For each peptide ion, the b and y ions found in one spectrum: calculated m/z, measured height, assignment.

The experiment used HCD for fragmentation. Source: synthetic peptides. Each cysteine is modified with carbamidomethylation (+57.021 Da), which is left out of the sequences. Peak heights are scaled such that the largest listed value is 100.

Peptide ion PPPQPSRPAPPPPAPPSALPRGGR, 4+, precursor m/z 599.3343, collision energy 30
moz:175.119, rel:4, ion:y1
moz:195.113, rel:10, ion:b2
moz:420.224, rel:3, ion:b4
moz:424.911, rel:3, ion:y13^3+
moz:457.261, rel:2, ion:y14^3+
moz:464.754, rel:10, ion:b9^2+
moz:489.612, rel:8, ion:y15^3+
moz:504.291, rel:16, ion:y10^2+
moz:513.280, rel:8, ion:b10^2+
moz:513.291, rel:8, ion:y16^3+
moz:539.809, rel:2, ion:y11^2+
moz:561.806, rel:5, ion:b11^2+
moz:588.336, rel:17, ion:y12^2+
moz:636.862, rel:16, ion:y13^2+
moz:659.038, rel:42, ion:y20^3+
moz:685.389, rel:12, ion:y14^2+
moz:694.378, rel:5, ion:b14^2+
moz:701.724, rel:8, ion:y21^3+
moz:733.915, rel:7, ion:y15^2+
moz:734.075, rel:100, ion:y22^3+
moz:766.426, rel:23, ion:y23^3+
moz:817.960, rel:3, ion:y17^2+

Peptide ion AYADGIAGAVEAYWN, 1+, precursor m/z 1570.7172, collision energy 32
moz:235.108, rel:79, ion:b2
moz:421.172, rel:55, ion:b4
moz:478.193, rel:59, ion:b5
moz:591.277, rel:100, ion:b6
moz:662.314, rel:77, ion:b7
moz:719.336, rel:87, ion:b8
moz:790.373, rel:78, ion:b9

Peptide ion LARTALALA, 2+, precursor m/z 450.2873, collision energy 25
moz:185.128, rel:5, ion:b2
moz:203.139, rel:17, ion:y2
moz:274.176, rel:1, ion:y3
moz:313.703, rel:2, ion:b6^2+
moz:341.230, rel:1, ion:b3
moz:349.221, rel:13, ion:b7^2+
moz:405.763, rel:5, ion:b8^2+
moz:513.314, rel:2, ion:b5
moz:626.398, rel:12, ion:b6
moz:697.436, rel:100, ion:b7
moz:715.446, rel:1, ion:y7
moz:786.483, rel:1, ion:y8
moz:810.520, rel:12, ion:b8

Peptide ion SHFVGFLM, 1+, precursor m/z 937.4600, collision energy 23
moz:225.098, rel:10, ion:b2
moz:263.142, rel:1, ion:y2
moz:372.167, rel:37, ion:b3
moz:410.211, rel:1, ion:y3
moz:467.232, rel:1, ion:y4
moz:471.235, rel:42, ion:b4
moz:528.257, rel:21, ion:b5
moz:566.301, rel:7, ion:y5
moz:675.325, rel:80, ion:b6
moz:713.369, rel:21, ion:y6
moz:788.409, rel:100, ion:b7
moz:850.428, rel:2, ion:y7

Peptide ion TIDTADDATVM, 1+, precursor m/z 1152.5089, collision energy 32
moz:215.139, rel:68, ion:b2
moz:249.127, rel:17, ion:y2
moz:330.166, rel:100, ion:b3
moz:431.214, rel:59, ion:b4
moz:502.251, rel:27, ion:b5
moz:617.278, rel:37, ion:b6
moz:732.305, rel:50, ion:b7
moz:803.342, rel:18, ion:b8

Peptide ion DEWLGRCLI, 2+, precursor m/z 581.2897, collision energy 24
moz:132.102, rel:12, ion:y1
moz:245.077, rel:26, ion:b2
moz:245.186, rel:5, ion:y2
moz:366.215, rel:1, ion:y6^2+
moz:405.217, rel:3, ion:y3
moz:431.156, rel:55, ion:b3
moz:459.200, rel:7, ion:b7^2+
moz:459.255, rel:49, ion:y7^2+
moz:515.742, rel:9, ion:b8^2+
moz:523.776, rel:1, ion:y8^2+
moz:544.240, rel:12, ion:b4
moz:561.318, rel:5, ion:y4
moz:601.262, rel:1, ion:b5
moz:618.339, rel:100, ion:y5
moz:731.423, rel:59, ion:y6
moz:757.363, rel:7, ion:b6
moz:917.393, rel:6, ion:b7
moz:917.503, rel:19, ion:y7
moz:1030.477, rel:16, ion:b8

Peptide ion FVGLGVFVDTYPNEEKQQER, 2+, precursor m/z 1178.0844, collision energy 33
moz:175.119, rel:10, ion:y1
moz:247.144, rel:17, ion:b2
moz:304.162, rel:40, ion:y2
moz:304.166, rel:40, ion:b3
moz:417.250, rel:6, ion:b4
moz:432.220, rel:6, ion:y3
moz:474.271, rel:18, ion:b5
moz:560.279, rel:9, ion:y4
moz:573.340, rel:17, ion:b6
moz:688.374, rel:17, ion:y5
moz:711.336, rel:3, ion:y11^2+
moz:720.408, rel:8, ion:b7
moz:768.850, rel:3, ion:y12^2+
moz:817.416, rel:10, ion:y6
moz:819.476, rel:3, ion:b8
moz:891.918, rel:10, ion:y14^2+
moz:941.453, rel:2, ion:y15^2+
moz:946.459, rel:6, ion:y7
moz:969.963, rel:7, ion:y16^2+
moz:1026.505, rel:2, ion:y17^2+
moz:1026.507, rel:2, ion:b18^2+
moz:1055.016, rel:12, ion:y18^2+
moz:1060.502, rel:3, ion:y8
moz:1157.555, rel:100, ion:y9
moz:1320.618, rel:24, ion:y10
moz:1421.666, rel:29, ion:y11
moz:1536.693, rel:26, ion:y12
moz:1635.761, rel:10, ion:y13
moz:1782.829, rel:8, ion:y14

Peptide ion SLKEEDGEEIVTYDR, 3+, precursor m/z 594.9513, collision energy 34
moz:175.119, rel:32, ion:y1
moz:201.123, rel:10, ion:b2
moz:277.632, rel:2, ion:y4^2+
moz:290.146, rel:6, ion:y2
moz:444.701, rel:2, ion:b8^2+
moz:453.209, rel:27, ion:y3
moz:458.261, rel:6, ion:b4
moz:509.222, rel:1, ion:b9^2+
moz:554.257, rel:97, ion:y4
moz:587.304, rel:8, ion:b5
moz:653.325, rel:100, ion:y5
moz:702.330, rel:10, ion:b6
moz:759.352, rel:8, ion:b7
moz:766.409, rel:24, ion:y6
moz:848.407, rel:7, ion:y14^2+
moz:888.395, rel:16, ion:b8
moz:895.452, rel:10, ion:y7
moz:1017.437, rel:36, ion:b9
moz:1130.521, rel:7, ion:b10

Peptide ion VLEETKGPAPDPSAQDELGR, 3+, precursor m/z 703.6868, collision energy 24
moz:175.119, rel:1, ion:y1
moz:213.160, rel:33, ion:b2
moz:232.140, rel:2, ion:y2
moz:342.202, rel:6, ion:b3
moz:345.224, rel:2, ion:y3
moz:359.180, rel:1, ion:y6^2+
moz:394.698, rel:1, ion:y7^2+
moz:427.735, rel:1, ion:b8^2+
moz:463.253, rel:1, ion:b9^2+
moz:471.245, rel:3, ion:b4
moz:474.267, rel:3, ion:y4
moz:486.741, rel:44, ion:y9^2+
moz:511.779, rel:1, ion:b10^2+
moz:544.254, rel:1, ion:y10^2+
moz:569.293, rel:5, ion:b11^2+
moz:572.293, rel:2, ion:b5
moz:589.294, rel:7, ion:y5
moz:592.781, rel:29, ion:y11^2+
moz:617.819, rel:1, ion:b12^2+
moz:661.335, rel:1, ion:b13^2+
moz:676.826, rel:1, ion:y13^2+
moz:696.854, rel:1, ion:b14^2+
moz:700.388, rel:2, ion:b6
moz:705.336, rel:6, ion:y14^2+
moz:717.353, rel:10, ion:y6
moz:757.409, rel:1, ion:b7
moz:760.883, rel:1, ion:b15^2+
moz:769.384, rel:6, ion:y15^2+
moz:788.390, rel:8, ion:y7
moz:819.908, rel:14, ion:y16^2+
moz:875.422, rel:9, ion:y8
moz:882.918, rel:1, ion:b17^2+
moz:884.429, rel:24, ion:y17^2+
moz:925.499, rel:14, ion:b9
moz:948.950, rel:100, ion:y18^2+
moz:972.474, rel:26, ion:y9
moz:1005.492, rel:12, ion:y19^2+
moz:1087.501, rel:3, ion:y10
moz:1137.579, rel:13, ion:b11
moz:1184.554, rel:4, ion:y11
moz:1255.591, rel:1, ion:y12
moz:1321.663, rel:1, ion:b13
moz:1352.644, rel:1, ion:y13
moz:1392.701, rel:1, ion:b14
moz:1409.666, rel:2, ion:y14